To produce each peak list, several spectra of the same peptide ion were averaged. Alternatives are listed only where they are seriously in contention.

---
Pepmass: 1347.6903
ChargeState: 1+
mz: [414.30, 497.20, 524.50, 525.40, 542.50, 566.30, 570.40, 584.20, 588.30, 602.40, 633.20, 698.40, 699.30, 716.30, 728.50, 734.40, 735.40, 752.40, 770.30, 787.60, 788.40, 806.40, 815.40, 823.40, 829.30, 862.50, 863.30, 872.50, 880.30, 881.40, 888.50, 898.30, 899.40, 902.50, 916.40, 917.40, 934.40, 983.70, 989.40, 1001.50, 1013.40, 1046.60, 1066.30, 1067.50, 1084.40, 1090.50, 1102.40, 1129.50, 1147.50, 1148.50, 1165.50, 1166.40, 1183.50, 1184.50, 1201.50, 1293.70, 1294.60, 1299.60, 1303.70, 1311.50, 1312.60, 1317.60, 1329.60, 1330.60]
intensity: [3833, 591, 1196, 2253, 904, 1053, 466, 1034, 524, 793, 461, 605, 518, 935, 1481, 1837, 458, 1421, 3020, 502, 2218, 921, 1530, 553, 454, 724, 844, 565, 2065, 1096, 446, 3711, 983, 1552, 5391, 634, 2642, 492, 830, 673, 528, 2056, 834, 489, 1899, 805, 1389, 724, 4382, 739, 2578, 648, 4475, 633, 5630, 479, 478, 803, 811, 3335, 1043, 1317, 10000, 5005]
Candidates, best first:
1) SLTGSSSWQPAVK	0.99
PTMs: none | Monoisotopic mass: 1346.6830 Da | Intensity explained: 52%
Peak labels: {"414.30": "y(4)", "542.50": "y(5)", "728.50": "y(6)", "788.40": "b(8)-H2O", "806.40": "b(8)", "815.40": "y(7)", "902.50": "y(8)", "916.40": "b(9)-H2O", "917.40": "b(9)-H2O 13C", "934.40": "b(9)", "989.40": "y(9)", "1013.40": "b(10)-H2O", "1046.60": "y(10)", "1084.40": "b(11)-H2O", "1102.40": "b(11)", "1147.50": "y(11)", "1148.50": "y(11) 13C", "1183.50": "b(12)-H2O", "1184.50": "b(12)-H2O 13C", "1201.50": "b(12)", "1329.60": "p-H2O"}

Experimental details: Sampled organism(s): Gallus gallus. Acquired with CID fragmentation. Fragment tolerance: 0.5 m/z.